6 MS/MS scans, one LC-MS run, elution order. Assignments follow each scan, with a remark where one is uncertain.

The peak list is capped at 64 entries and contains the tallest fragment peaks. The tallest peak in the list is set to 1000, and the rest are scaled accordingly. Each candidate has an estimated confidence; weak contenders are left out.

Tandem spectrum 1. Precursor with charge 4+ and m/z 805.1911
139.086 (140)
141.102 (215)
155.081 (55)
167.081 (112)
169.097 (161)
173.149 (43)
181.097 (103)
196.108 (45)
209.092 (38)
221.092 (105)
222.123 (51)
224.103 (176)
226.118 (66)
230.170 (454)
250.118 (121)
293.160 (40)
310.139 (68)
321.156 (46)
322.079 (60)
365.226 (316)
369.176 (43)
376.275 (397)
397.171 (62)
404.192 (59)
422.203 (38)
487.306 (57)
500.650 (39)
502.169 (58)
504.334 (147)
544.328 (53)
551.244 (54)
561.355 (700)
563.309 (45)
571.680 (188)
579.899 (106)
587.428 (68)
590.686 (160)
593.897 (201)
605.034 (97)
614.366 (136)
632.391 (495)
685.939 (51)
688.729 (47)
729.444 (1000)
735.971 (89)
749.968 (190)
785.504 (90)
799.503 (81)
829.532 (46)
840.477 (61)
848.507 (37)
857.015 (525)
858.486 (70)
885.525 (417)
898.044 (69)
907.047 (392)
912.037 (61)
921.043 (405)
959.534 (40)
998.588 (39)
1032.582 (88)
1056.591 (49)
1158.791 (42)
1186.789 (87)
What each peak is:
729.444	y5+
561.355	y3+
857.015	b9++
632.391	y4+
230.170	tag ion
885.525	b10++
921.043	b11++
376.275	y1+
365.226	y5++
141.102	int(AP-CO)
593.897	b4++
749.968	b7++
571.680	b9+++
169.097	int(AP)
590.686	b10+++
504.334	y2+
614.366	b11+++
1186.789	b4+
799.503	b8++
858.486	y6+
587.428	b1+
226.118	int(GAP)
912.037	b11-H2O++
840.477	y6-H2O+
322.079	int(PGS[+79.9663])
487.306	y2-NH3+
155.081	int(PG)
544.328	y3-NH3+
685.939	b6++
1056.591	y8+
829.532	b3+
563.309	y9-H3PO4++
1158.791	a4+
959.534	y7+
848.507	b9-NH3++
Leading candidate: [+229.1629]-K[+229.1629]NQK[+229.1629]PSQVN[+0.9840]GAPGS[+79.9663]PTEPAGQK[+229.1629]
Reliability: 90%
Mods: a TMT 6/10/11-plex tag on the N-terminus, a TMT 6/10/11-plex tag on K1, a TMT 6/10/11-plex tag on K4, deamidation on N9, phosphorylation on S14 and a TMT 6/10/11-plex tag on K22; Calculated monoisotopic mass: 3216.7315 Da

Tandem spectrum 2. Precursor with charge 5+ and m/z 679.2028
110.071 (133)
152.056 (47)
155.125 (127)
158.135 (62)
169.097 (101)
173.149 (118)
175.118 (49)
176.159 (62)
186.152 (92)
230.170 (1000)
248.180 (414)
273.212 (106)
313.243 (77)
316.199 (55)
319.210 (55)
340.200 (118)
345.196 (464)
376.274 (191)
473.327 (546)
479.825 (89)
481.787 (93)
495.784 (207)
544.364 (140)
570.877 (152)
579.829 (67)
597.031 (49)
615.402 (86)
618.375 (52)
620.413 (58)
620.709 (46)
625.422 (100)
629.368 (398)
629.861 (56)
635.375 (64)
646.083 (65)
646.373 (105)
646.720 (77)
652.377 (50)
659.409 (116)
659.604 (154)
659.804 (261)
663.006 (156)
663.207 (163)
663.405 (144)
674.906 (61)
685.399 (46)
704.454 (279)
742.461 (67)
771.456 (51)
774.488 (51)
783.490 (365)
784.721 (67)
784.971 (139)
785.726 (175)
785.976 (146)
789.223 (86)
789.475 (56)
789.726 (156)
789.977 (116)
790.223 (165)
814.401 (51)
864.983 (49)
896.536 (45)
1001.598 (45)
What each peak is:
230.170	tag ion
473.327	y2+
345.196	b1+
629.368	b8++
783.490	y6+
704.454	y10++
495.784	b5++
376.274	y1+
570.877	y7++
544.364	y3+
659.409	parent-H3PO4^5
646.373	int(SSNK[+229.1629])
625.422	int(K[+229.1629]PAV)
615.402	y4+
579.829	b7++
620.413	y8++
Leading candidate: [+229.1629]-N[+0.9840]SSNK[+229.1629]PAVT[+79.9663]TK[+229.1629]SPAVK[+229.1629]PAAAPK[+229.1629] as its M+1 isotope
Reliability: 90%
Mods: a TMT 6/10/11-plex tag on the N-terminus, deamidation on N1, a TMT 6/10/11-plex tag on K5, phosphorylation on T9, a TMT 6/10/11-plex tag on K11, a TMT 6/10/11-plex tag on K16 and a TMT 6/10/11-plex tag on K22; Calculated monoisotopic mass: 3389.9662 Da

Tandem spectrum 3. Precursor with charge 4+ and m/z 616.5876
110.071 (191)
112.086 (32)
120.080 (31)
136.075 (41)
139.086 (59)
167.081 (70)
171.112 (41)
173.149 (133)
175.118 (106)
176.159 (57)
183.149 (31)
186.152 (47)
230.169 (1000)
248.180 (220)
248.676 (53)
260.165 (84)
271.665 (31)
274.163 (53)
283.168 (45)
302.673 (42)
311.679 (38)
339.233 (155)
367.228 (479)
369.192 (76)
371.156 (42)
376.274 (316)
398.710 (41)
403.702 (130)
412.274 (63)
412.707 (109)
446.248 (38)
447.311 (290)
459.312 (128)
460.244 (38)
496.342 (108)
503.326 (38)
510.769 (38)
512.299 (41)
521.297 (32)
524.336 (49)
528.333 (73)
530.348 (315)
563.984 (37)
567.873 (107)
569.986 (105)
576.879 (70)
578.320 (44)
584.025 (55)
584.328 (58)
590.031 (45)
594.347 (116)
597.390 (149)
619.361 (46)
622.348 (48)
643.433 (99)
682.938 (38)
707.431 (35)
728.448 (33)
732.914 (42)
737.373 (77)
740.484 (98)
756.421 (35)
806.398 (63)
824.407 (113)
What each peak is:
230.169	tag ion
367.228	b1+
376.274	y1+
530.348	y3-CH4SO+
447.311	y2+
110.071	immonium H
339.233	a1+
403.702	b6-H3PO4++
594.347	y3+
643.433	y4-CH4SO+
740.484	y5-CH4SO+
737.373	b5+
369.192	b5++
806.398	b6-H3PO4+
274.163	b3-H2O++
622.348	b4+
283.168	b3++
371.156	int(PTGN[+0.9840])
302.673	b4-H2O++
732.914	b10-H3PO4++
311.679	b4++
460.244	b7-H3PO4++
510.769	b8-H3PO4++
707.431	y4+
Leading candidate: [+229.1629]-HPTGN[+0.9840]S[+79.9663]ITK[+229.1629]SPPLM[+15.9949]AK[+229.1629]
Reliability: 70%

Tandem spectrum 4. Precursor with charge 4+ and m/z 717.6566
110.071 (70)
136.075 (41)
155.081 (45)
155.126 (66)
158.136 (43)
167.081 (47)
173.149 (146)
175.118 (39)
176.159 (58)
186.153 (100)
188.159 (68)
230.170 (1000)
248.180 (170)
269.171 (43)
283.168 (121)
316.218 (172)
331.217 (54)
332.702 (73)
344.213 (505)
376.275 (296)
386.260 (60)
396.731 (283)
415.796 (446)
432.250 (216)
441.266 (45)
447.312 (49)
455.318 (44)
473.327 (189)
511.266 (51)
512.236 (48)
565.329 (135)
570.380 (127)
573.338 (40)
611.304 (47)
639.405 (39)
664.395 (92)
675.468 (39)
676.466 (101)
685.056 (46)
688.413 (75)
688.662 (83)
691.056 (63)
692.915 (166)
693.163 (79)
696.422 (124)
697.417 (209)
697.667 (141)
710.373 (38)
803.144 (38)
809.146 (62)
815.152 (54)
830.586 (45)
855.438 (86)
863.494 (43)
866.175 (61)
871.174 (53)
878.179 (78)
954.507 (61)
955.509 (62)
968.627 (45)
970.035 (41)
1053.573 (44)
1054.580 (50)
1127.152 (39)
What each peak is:
230.170	tag ion
344.213	b1+
415.796	y3++
376.275	y1+
316.218	a1+
855.438	b6+
955.509	b7+ isotope
954.507	b7+
1054.580	b8+ isotope
512.236	int(PPSTE)
611.304	int(PPSTEV)
830.586	y3+
441.266	b2+
1053.573	b8+
Leading candidate: [+229.1629]-NPPSTEVVIK[+229.1629]EESS[+79.9663]PK[+229.1629]K[+229.1629] as its M+2 isotope
Reliability: 65%
Next best: [+229.1629]-NPPSTEVVIK[+229.1629]EES[+79.9663]SPK[+229.1629]K[+229.1629] as its M+2 isotope, probability 10%

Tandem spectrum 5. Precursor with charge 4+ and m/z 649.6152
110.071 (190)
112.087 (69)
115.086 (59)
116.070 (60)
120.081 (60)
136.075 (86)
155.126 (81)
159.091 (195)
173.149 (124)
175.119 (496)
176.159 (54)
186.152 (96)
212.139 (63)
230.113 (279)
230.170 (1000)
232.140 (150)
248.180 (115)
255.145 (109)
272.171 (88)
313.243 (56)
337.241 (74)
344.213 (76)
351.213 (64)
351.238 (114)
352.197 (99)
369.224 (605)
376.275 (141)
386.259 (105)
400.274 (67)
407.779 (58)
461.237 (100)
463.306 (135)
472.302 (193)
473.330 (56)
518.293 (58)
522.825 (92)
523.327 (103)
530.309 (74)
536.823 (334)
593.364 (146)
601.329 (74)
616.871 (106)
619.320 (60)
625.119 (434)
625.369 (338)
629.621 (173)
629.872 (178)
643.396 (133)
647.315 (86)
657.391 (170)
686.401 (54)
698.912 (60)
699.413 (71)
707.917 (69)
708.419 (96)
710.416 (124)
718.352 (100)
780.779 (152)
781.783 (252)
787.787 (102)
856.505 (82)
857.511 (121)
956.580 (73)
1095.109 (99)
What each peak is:
230.170	tag ion
369.224	y3+
175.119	y1+
536.823	b5++
472.302	b4++
657.391	b7++
593.364	b6++
351.238	b2++
255.145	y2-NH3+
352.197	y3-NH3+
708.419	b8++ isotope
272.171	y2+
344.213	b1+
699.413	b8-H2O++ isotope
112.087	immonium R-NH3
707.917	b8++
351.213	y3-H2O+
698.912	b8-H2O++
407.779	b3++
Leading candidate: [+229.1629]-NK[+229.1629]LEELQTLC[+57.0215]K[+229.1629]T[+79.9663]PPR as its M+1 isotope
Reliability: 85%
Next best: [+229.1629]-NK[+229.1629]LEELQT[+79.9663]LC[+57.0215]K[+229.1629]TPPR as its M+1 isotope, probability 15%
Mods: a TMT 6/10/11-plex tag on the N-terminus, a TMT 6/10/11-plex tag on K2, carbamidomethylation on C10, a TMT 6/10/11-plex tag on K11 and phosphorylation on T12; Calculated monoisotopic mass: 2593.4271 Da

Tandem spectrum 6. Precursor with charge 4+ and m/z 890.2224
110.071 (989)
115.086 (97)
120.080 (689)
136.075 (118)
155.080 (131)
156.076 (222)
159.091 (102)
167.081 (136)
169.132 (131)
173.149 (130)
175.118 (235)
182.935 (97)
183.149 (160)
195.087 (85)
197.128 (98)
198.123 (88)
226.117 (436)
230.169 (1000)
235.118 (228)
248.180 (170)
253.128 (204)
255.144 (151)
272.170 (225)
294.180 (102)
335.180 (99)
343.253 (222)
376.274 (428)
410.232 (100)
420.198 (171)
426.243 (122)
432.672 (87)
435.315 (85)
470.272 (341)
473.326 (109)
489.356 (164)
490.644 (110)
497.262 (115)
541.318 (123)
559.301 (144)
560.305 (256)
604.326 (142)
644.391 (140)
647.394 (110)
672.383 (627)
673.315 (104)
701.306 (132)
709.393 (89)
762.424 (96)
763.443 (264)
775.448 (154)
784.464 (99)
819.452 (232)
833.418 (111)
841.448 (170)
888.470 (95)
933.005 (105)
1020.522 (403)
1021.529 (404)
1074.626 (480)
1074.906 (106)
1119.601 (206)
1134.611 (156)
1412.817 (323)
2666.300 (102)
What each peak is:
230.169	tag ion
110.071	immonium H
120.080	immonium F
672.383	b5+
1074.626	y10-H3PO4+
226.117	int(PQ)
1021.529	b8+ isotope
1020.522	b8+
470.272	y4+
1412.817	y13-H3PO4+
763.443	y7-H3PO4+
560.305	b4+ isotope
175.118	y1+
819.452	b6+
235.118	int(HP)
272.170	y2+
1119.601	b9+
775.448	y14-H3PO4++
255.144	y2-NH3+
559.301	b4+
644.391	a5+
155.080	int(GP)
198.123	int(PQ-CO)
195.087	int(GH)
Leading candidate: [+229.1629]-QGSGLFSNVLISGHGPGAHPQLPLTPLT[+79.9663]PTPR as its M+2 isotope
Reliability: 85%
Mods: a TMT 6/10/11-plex tag on the N-terminus and phosphorylation on T28; Calculated monoisotopic mass: 3554.8602 Da

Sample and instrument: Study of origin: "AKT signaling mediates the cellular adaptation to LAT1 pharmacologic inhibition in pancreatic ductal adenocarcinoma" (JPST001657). Organism(s): Homo sapiens. The peptides result from digestion with trypsin. The instrument used was Q Exactive.